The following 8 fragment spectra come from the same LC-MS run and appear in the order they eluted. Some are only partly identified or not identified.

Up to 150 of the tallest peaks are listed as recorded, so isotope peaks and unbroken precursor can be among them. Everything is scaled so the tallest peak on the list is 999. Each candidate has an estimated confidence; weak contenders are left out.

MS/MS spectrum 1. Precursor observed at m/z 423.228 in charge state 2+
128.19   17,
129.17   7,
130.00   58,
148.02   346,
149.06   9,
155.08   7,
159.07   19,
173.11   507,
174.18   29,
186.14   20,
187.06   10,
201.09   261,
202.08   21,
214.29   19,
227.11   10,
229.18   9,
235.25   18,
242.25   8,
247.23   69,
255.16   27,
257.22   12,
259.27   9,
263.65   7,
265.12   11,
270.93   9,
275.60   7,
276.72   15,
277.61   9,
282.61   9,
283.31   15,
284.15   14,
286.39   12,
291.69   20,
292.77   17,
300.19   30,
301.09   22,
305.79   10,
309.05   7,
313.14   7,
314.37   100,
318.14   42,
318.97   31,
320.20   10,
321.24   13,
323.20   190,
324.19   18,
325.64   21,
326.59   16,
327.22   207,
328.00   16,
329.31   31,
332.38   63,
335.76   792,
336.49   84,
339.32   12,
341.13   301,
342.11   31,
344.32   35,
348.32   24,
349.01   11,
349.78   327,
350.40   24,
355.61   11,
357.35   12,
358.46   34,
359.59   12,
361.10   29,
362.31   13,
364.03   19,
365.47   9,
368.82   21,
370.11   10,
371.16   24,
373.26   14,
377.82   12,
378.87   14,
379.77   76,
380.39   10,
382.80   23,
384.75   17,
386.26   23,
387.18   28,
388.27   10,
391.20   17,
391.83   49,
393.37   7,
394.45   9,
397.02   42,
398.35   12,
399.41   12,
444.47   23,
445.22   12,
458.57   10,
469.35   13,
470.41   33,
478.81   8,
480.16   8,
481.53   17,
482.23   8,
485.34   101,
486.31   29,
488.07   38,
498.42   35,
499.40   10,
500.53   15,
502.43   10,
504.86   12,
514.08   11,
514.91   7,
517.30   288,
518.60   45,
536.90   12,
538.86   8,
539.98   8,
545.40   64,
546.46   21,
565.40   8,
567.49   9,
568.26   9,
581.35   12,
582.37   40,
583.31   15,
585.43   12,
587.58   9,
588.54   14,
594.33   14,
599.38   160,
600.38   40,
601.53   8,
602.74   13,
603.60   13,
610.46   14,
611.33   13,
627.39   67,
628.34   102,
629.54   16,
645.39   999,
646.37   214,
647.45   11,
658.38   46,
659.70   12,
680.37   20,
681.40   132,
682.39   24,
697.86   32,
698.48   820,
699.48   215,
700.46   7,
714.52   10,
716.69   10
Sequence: SLQRNVE
Est. probability: 90%
Chemical formula: C34H60N12O13
Order not fixed by the main ion series: S1-L2
Fragment assignments:
y5: 645.39
b6: 698.48
a2: 173.11
y1: 148.02
b6++: 349.78
y4: 517.30
b2: 201.09
b6 M+1: 699.48
y5 M+1: 646.37
y5++: 323.20
b5: 599.38
b6-NH3: 681.40
y5-NH3: 628.34
b4: 485.34
y5-H2O++: 314.37
y2: 247.23
y5-H2O: 627.39
b5 M+1: 600.38
b5-NH3: 582.37
b3: 329.31
b4 M+1: 486.31
b6-NH3 M+1: 682.39
b6-H2O: 680.37
b5-NH3 M+1: 583.31

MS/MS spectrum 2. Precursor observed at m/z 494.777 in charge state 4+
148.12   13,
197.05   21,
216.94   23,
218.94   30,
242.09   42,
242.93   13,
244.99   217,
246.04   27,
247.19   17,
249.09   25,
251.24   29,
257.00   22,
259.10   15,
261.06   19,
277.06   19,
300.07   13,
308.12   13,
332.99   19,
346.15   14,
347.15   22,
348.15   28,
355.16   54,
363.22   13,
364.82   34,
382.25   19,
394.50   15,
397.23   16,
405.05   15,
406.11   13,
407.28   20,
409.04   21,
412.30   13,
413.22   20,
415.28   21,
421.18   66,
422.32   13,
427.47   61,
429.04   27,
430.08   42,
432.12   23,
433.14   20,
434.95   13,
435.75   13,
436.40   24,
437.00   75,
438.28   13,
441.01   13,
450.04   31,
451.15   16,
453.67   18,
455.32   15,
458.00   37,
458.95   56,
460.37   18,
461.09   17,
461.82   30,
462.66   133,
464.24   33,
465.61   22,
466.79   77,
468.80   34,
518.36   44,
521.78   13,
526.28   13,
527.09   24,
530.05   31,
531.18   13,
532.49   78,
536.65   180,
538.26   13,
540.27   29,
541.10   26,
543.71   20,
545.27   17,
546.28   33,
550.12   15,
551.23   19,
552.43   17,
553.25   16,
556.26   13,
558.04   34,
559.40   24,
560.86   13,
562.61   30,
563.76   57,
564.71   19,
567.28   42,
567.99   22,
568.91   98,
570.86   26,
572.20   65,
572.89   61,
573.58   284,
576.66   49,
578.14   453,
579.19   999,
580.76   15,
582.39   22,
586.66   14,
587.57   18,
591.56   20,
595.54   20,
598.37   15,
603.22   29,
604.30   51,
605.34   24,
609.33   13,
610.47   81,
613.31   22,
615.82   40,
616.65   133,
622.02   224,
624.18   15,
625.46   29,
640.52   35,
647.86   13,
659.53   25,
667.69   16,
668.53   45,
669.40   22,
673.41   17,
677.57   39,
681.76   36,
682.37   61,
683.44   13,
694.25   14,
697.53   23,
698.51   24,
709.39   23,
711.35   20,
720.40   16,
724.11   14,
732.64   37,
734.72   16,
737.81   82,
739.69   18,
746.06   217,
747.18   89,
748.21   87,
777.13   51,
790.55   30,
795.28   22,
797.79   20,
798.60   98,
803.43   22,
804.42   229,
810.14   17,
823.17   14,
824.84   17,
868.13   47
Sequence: not identified

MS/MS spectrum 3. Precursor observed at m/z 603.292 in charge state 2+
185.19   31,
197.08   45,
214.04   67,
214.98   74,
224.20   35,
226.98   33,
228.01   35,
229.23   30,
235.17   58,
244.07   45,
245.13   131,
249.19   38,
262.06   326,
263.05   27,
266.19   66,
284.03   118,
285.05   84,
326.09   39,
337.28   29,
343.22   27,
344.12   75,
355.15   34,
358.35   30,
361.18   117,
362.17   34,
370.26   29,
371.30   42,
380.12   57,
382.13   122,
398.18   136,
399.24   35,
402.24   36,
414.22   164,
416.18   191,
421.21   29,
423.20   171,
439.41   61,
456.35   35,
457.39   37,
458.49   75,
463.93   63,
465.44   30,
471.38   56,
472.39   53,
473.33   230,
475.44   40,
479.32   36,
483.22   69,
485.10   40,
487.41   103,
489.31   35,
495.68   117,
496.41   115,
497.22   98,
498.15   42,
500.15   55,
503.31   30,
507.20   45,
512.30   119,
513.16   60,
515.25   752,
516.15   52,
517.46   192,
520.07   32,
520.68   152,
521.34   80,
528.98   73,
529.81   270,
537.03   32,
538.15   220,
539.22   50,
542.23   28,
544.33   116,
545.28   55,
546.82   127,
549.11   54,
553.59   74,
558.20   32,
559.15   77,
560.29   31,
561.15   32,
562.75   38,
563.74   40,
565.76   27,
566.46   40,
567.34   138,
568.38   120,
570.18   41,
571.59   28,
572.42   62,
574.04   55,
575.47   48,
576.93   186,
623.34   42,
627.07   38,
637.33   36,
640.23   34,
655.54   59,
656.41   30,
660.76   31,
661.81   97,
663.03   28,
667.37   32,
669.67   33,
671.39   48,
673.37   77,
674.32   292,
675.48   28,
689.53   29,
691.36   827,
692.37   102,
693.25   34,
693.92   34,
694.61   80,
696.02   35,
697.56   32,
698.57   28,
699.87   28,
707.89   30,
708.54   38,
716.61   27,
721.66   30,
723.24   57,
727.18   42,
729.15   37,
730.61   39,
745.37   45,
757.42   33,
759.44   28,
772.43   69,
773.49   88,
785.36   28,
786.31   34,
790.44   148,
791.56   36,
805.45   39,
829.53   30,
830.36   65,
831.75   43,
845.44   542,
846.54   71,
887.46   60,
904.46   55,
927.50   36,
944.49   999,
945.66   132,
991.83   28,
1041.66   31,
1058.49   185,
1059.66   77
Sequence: no confident match

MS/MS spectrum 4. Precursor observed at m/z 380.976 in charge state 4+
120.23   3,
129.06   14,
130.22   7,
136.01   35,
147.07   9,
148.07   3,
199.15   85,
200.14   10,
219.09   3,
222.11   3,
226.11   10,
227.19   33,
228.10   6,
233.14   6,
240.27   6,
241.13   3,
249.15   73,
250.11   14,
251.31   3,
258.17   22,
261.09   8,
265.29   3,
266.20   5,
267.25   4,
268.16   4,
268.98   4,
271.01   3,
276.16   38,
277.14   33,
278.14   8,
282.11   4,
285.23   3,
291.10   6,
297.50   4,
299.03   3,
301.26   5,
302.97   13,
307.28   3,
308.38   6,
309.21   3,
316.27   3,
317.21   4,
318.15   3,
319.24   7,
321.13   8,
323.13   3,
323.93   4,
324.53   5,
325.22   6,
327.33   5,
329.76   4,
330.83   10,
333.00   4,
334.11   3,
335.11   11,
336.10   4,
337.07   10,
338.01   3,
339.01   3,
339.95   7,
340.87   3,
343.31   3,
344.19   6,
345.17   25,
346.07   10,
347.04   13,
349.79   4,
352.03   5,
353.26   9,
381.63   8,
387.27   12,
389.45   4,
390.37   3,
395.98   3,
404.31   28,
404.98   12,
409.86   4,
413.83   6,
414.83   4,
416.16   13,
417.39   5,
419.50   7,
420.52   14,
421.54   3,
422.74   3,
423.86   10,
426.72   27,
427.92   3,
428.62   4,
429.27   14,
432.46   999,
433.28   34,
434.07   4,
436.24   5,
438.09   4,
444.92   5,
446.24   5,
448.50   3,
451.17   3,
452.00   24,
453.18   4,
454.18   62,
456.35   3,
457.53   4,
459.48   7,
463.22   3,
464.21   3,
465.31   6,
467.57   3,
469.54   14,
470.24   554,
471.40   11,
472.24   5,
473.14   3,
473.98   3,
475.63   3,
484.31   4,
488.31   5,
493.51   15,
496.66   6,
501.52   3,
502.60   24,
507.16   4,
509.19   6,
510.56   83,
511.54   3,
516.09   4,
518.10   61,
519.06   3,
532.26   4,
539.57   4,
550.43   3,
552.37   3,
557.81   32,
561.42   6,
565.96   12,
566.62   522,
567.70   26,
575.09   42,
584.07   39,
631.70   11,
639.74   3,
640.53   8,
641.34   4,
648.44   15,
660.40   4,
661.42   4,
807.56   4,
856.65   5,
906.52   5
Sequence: FIINFLLDRLKE
Est. probability: 35%
Alternatives: anything else [65%]
Fragment assignments:
b4-H2O: 470.24
b9++: 566.62
y2: 276.16
b9-H2O++: 557.81
y2-H2O: 258.17
b4-H2O M+1: 471.40

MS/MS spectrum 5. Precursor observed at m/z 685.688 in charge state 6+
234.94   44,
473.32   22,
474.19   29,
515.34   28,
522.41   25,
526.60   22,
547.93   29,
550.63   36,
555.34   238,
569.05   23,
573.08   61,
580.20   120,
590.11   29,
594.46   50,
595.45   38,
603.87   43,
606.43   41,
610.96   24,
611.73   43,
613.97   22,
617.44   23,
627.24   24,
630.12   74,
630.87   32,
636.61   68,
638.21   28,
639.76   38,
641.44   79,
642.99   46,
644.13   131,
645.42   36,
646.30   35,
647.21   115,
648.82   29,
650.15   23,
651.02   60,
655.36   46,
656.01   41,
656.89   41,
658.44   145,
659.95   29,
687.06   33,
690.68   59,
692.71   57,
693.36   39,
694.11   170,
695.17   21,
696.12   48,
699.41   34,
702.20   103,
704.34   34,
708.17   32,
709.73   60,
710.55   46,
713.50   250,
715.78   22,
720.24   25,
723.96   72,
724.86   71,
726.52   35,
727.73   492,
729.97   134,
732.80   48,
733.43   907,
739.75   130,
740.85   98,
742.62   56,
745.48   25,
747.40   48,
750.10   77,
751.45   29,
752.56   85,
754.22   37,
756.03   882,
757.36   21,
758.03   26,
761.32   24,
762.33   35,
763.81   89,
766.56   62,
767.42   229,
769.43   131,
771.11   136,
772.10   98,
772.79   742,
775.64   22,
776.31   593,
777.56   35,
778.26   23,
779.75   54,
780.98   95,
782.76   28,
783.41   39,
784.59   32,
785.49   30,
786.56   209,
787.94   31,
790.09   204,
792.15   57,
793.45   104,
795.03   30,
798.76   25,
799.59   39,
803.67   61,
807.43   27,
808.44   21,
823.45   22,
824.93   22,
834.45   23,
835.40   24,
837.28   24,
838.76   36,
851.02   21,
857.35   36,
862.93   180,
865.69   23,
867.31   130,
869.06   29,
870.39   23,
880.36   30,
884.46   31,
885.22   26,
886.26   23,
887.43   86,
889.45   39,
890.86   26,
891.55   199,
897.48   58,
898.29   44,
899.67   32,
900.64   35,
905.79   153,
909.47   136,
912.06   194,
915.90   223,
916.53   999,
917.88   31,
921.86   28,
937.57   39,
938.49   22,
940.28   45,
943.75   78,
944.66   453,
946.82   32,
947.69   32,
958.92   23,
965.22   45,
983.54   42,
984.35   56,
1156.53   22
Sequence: TNNLKKTVYLIRHGQAQHNVGPDEDHNIRDPVLTSE
Est. probability: 80%
Alternatives: anything else [20%]
Fragment assignments:
y8: 916.53
b20+++: 772.79
b24+++: 905.79
b6: 699.41

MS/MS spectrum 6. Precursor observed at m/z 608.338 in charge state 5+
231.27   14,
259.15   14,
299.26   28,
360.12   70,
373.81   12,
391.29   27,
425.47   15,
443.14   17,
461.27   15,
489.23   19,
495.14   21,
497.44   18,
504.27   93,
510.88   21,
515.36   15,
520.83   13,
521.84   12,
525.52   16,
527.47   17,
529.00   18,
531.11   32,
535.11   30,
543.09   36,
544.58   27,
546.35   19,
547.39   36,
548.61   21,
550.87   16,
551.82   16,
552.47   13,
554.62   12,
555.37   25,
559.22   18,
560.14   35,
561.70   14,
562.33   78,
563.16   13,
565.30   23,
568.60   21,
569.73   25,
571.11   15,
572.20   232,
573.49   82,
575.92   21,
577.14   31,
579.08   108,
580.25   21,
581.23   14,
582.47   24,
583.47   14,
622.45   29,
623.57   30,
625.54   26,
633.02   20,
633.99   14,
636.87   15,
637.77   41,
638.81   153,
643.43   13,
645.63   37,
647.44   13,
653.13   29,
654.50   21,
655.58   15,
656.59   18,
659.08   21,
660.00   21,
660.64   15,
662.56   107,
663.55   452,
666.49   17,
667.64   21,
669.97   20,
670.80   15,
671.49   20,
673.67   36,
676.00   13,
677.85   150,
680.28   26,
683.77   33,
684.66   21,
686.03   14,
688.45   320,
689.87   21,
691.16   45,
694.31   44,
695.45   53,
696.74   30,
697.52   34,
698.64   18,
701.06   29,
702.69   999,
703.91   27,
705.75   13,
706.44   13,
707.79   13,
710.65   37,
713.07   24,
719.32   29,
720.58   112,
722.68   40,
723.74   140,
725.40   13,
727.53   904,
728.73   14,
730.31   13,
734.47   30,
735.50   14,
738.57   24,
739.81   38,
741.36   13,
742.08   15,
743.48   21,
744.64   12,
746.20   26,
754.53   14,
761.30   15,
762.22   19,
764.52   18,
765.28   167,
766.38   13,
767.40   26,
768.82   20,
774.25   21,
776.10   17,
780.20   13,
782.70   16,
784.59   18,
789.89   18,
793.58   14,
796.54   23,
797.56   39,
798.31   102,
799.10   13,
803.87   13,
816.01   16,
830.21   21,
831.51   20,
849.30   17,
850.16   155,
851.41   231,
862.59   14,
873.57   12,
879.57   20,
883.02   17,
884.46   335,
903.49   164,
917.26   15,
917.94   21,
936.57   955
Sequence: no peptide assigned

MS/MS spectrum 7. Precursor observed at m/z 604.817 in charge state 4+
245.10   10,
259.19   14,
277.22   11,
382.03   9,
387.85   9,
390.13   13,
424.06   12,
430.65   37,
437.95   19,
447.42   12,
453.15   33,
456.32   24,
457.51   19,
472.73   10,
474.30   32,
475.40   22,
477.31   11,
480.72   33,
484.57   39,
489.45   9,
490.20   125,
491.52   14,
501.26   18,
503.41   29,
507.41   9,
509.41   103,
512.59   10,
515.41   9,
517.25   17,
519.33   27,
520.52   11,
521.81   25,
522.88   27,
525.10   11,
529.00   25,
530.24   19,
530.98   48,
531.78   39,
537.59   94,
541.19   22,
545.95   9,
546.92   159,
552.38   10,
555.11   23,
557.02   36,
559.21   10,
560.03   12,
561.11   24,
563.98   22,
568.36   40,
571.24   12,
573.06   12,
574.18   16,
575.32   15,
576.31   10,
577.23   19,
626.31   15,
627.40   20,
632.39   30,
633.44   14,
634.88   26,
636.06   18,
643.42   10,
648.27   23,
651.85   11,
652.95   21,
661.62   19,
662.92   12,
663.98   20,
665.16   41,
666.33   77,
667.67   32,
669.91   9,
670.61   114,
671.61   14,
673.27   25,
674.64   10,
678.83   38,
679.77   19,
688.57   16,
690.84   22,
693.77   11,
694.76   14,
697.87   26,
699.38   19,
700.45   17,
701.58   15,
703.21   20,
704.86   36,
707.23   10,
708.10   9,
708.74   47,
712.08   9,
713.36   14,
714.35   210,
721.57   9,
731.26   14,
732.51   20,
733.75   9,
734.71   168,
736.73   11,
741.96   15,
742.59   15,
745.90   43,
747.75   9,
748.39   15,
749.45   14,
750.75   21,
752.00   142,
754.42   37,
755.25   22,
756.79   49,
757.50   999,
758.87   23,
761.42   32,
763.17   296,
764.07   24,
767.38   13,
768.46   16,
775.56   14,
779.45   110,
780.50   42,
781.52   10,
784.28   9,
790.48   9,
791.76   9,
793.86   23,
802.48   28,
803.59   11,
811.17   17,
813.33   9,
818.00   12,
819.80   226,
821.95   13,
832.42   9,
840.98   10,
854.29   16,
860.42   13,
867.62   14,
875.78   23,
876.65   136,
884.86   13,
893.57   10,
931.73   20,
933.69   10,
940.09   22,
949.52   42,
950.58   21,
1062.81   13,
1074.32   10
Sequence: KQKAYYRLGC[+57.0215]AQGLLKNFEE
Est. probability: 95%
Chemical formula: C108H170N30O31S
Order not fixed by the main ion series: K1-A4, Y5-C10, N17-F18
Fragment assignments:
b19+++ or y19-H2O+++: 757.50
b13++: 763.17
b14++: 819.80
b18+++: 714.35
b12++: 734.71
b14+++: 546.92
b12+++: 490.20
b11++: 670.61
y6: 779.45
b13+++: 509.41
y5: 666.33
y6 M+1: 780.50
y8: 949.52
y6-H2O: 761.42
b10++: 634.88
b4: 456.32
b16++: 940.09
y8 M+1: 950.58

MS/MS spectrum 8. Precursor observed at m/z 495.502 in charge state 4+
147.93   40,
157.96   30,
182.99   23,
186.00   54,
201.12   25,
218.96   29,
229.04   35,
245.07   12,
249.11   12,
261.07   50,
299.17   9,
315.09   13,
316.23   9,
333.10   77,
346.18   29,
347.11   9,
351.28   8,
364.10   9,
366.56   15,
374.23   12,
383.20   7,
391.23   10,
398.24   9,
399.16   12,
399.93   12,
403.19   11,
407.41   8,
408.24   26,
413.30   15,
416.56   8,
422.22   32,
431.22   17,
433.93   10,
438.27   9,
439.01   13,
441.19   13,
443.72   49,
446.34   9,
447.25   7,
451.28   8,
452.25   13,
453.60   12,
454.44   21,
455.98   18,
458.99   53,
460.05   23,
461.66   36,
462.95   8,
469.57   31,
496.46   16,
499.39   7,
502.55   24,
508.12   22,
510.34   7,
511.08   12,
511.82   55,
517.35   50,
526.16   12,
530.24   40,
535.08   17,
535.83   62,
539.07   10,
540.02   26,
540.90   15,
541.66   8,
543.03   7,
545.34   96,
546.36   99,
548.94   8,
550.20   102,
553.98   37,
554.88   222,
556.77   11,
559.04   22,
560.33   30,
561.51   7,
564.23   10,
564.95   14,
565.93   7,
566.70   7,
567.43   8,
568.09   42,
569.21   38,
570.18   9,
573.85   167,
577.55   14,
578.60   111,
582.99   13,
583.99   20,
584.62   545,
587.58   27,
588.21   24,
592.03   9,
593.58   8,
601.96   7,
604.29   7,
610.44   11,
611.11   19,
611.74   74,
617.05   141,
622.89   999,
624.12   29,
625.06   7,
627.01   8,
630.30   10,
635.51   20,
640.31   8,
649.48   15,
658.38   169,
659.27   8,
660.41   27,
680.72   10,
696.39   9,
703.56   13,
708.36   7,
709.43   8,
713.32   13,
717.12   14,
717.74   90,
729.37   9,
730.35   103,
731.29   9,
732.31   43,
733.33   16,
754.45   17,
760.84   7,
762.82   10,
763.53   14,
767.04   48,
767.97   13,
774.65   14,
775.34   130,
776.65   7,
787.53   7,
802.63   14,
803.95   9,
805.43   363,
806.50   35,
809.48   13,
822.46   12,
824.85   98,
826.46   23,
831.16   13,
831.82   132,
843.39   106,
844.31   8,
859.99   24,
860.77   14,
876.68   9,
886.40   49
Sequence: LDDETLRKYIYGGHVAE
Est. probability: 95%
Chemical formula: C88H135N23O29
Order not fixed by the main ion series: D3-T5, L6-G12, G13-H14, V15-E17
Fragment assignments:
y16+++: 622.89
y15+++: 584.62
b5: 573.85
b14++: 831.82
y5: 511.82

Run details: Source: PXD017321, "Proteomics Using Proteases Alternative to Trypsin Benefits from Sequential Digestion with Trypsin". Material from Schizosaccharomyces pombe OY26 was analysed. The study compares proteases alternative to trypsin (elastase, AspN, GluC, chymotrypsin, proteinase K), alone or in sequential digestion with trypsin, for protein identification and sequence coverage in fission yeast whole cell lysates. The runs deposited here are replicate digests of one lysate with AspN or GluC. Conditions of this sample: strain: oy26; material: whole cell lysate; extract: in-gel digest with GluC. Protein digestion was performed with Glu-C. Mass spectrometer LTQ Orbitrap Elite, fragmentation CID. Fragments were measured at unit resolution, so match them within 0.5 m/z.